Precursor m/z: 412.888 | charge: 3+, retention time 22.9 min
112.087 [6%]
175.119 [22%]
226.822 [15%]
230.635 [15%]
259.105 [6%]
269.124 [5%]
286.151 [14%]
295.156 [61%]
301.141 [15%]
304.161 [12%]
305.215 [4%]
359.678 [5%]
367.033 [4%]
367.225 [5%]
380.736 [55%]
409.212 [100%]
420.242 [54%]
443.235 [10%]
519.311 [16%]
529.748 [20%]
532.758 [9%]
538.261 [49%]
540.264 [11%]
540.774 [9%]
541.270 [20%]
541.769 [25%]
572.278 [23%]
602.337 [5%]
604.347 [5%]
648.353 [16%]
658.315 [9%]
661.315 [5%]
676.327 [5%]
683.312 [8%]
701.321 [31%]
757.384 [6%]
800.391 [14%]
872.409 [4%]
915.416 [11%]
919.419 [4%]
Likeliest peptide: [TMTpro]-DVEERER
Posterior probability: 0.99
Modifications: a TMTpro tag on the N-terminus | Monoisotopic mass: 1235.6431 Da | Cleavages seen: 6 of 6 | Observed mass: 1235.642 Da
Peak annotations: 112.087 -> imm R-NH3 | 175.119 -> y1 | 230.635 -> y3++ | 286.151 -> y2-H2O | 295.156 -> y4++ | 304.161 -> y2 | 305.215 -> whole tag | 359.678 -> y5++ | 409.212 -> y6++ | 420.242 -> b1 | 443.235 -> y3-NH3 | 519.311 -> b2 | 572.278 -> y4-NH3 | 648.353 -> b3 | 701.321 -> y5-NH3 | 800.391 -> y6-NH3

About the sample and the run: The protease used was trypsin. MS instrument: Orbitrap Fusion Lumos.